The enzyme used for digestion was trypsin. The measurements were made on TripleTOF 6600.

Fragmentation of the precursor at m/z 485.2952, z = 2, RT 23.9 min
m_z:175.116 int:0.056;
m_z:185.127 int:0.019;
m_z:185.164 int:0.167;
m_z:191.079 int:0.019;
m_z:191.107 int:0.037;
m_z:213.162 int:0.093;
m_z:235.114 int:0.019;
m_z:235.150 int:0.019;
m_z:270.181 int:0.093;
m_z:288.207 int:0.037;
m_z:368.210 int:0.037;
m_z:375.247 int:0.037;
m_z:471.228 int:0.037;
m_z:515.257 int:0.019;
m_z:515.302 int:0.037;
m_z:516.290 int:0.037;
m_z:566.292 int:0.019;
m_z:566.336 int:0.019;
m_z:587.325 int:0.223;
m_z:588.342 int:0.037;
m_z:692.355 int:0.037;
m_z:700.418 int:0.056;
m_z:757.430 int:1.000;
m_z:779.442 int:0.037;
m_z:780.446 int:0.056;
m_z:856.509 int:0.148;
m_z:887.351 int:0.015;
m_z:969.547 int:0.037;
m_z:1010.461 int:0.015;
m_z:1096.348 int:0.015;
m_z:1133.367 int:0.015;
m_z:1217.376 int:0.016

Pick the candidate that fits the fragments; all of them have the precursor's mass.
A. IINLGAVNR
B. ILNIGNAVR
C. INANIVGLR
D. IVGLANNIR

The answer is D, IVGLANNIR. In terms of matched b and y ions, the counts are 3 for A, 3 for B, 3 for C and 9 for D.

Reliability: 0.99
Peak annotations:
- y1, 175.116
- internal LA, 185.127
- a2, 185.164
- b2, 213.162
- b3, 270.181
- y2, 288.207
- y4, 516.290
- y5, 587.325
- y6, 700.418
- y7, 757.430
- y8, 856.509